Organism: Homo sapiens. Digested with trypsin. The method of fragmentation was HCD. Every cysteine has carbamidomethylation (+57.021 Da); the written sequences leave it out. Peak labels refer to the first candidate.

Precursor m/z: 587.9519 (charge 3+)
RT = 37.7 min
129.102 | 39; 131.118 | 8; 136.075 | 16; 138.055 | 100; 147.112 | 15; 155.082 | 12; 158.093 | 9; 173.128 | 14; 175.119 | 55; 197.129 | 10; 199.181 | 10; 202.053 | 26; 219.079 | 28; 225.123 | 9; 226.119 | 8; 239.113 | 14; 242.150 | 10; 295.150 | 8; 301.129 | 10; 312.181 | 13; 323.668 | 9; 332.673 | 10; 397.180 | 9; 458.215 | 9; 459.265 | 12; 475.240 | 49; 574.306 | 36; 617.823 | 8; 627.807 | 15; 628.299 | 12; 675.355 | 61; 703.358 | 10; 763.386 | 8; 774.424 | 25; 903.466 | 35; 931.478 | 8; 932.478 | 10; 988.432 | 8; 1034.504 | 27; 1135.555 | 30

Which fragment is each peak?
y1 +R at 175.119 | y2 +H at 312.181 | y3 +Y at 475.240 | y4 +V at 574.306 | y5 +T at 675.355 | y6 +V at 774.424 | y7 +E at 903.466 | y8 +M at 1034.504 | y9 +T at 1135.555 | b2 +AM[+15.9949] at 219.079 | y1-17 at 158.093 | y2-17 at 295.150 | y3-17 at 458.215 | y10-18^2 at 627.807 | y10-17^2 at 628.299 | y13-18^2 at 763.386 | b2-64 at 155.082 | internal TH at 239.113 | internal YH at 301.129 | internal GTHT at 397.180 | imm Y at 136.075

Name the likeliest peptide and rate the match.
AM[+15.9949]LGTHTMEVTVYHR
How sure: very strong
Close rivals: none

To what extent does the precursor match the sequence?
The deviation from the calculated m/z of 587.9519 is 0.0 ppm.

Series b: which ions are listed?
b2.

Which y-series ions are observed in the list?
y1, y2, y3, y4, y5, y6, y7, y8 and y9.

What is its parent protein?
Melanocyte protein PMEL (PMEL, P40967), residues 177 to 191.